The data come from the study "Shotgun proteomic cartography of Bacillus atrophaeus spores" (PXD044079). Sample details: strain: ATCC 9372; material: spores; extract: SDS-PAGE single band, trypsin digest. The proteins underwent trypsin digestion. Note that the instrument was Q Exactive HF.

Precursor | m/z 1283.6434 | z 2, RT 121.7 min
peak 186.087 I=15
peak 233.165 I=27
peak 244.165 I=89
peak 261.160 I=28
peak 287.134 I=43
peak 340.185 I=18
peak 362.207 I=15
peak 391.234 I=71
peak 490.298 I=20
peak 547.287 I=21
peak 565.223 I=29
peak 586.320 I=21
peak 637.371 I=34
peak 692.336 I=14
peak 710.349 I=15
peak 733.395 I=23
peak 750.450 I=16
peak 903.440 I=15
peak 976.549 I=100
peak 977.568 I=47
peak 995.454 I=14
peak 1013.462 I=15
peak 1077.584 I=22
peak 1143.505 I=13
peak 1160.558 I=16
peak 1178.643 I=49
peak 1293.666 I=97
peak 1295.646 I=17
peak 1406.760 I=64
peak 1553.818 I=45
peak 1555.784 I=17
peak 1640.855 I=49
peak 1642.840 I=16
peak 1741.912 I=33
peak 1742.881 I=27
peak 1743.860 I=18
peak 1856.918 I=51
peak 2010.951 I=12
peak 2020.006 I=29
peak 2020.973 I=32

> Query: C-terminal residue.
Lysine (K).

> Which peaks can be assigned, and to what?
  244.165 y2 +PK
  391.234 y3 +F
  490.298 y4 +V
  637.371 y5 +F
  750.450 y6 +L
  976.549 y8 +PE
  1077.584 y9 +T
  1178.643 y10 +T
  1293.666 y11 +D
  1406.760 y12 +I
  1553.818 y13 +F
  1640.855 y14 +S
  1741.912 y15 +T
  1856.918 y16 +D
  2020.006 y17 +Y
  261.160 b2 +FL
  362.207 b3 +T
  547.287 b5 +GQ
  710.349 b6 +Y
  1013.462 b9 +DTS
  692.336 b6-H2O
  995.454 b9-H2O
  1143.505 b10-NH3
  233.165 a2
  186.087 internal GQ
  287.134 internal TGQ
  340.185 internal PEL
  586.320 internal PELFV
  733.395 internal PELFVF

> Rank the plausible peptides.
FLTGQYDTSFIDTTPELFVFPK
Match confidence: near certain

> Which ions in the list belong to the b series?
b2, b3, b5, b6 and b9.

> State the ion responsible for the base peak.
m/z 976.549 = y8; the last 8 residues (PELFVFPK), charge 1+.

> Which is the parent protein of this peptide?
Pyruvate carboxylase (BATR1942_05205, A0ABM5LVT0), residues 443 to 464.